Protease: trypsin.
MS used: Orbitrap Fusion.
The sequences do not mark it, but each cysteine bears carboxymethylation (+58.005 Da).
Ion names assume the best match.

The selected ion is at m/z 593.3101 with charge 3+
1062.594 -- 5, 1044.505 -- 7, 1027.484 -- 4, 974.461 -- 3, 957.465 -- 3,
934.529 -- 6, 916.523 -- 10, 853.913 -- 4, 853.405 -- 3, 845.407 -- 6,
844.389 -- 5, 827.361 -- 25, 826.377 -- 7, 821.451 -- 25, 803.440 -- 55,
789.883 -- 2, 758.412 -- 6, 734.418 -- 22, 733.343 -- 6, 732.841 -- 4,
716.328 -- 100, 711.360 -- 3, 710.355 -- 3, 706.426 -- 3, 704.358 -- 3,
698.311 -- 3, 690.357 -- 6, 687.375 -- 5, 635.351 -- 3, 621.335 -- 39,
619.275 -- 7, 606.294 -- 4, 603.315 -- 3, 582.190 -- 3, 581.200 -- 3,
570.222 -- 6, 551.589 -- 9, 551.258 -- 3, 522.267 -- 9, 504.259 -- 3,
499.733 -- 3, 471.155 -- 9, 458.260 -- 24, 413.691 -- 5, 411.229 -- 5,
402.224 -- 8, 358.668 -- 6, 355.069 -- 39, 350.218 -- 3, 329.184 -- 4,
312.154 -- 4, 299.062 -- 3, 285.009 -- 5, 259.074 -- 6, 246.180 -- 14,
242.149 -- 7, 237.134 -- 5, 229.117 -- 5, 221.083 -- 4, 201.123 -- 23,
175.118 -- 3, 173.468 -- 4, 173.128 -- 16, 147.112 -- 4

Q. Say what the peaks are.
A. {"y1 +K": 147.112, "y2 +V": 246.180, "y4 +PD": 458.260, "y5 +C": 619.275, "y6 +P": 716.328, "y6(2+)": 358.668, "y7 +Q": 844.389, "y8 +I": 957.465, "y9 +S": 1044.505, "b2 +VH": 237.134, "b3 +L": 350.218, "b5 +GD": 522.267, "b6 +V": 621.335, "b7 +I": 734.418, "b8 +S": 821.451, "b8(2+)": 411.229, "b9 +I": 934.529, "b10 +Q": 1062.594, "y6-H2O": 698.311, "y7-H2O": 826.377, "y7-NH3": 827.361, "y7-H2O(2+)": 413.691, "y9-NH3": 1027.484, "b5-H2O": 504.259, "b8-H2O": 803.440, "b8-H2O(2+)": 402.224, "b9-H2O": 916.523, "a7": 706.426, "int IS-CO": 173.128, "int IS": 201.123, "int IQ": 242.149, "int PC": 259.074, "int PDV": 312.154, "int SIQ": 329.184, "int PCPD": 471.155, "int PCPDV": 570.222}

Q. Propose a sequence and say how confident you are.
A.
1. VHLGDVISIQPCPDVK (secure, 99%)

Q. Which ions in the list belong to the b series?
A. b2, b3, b5, b6, b7, b8, b9 and b10.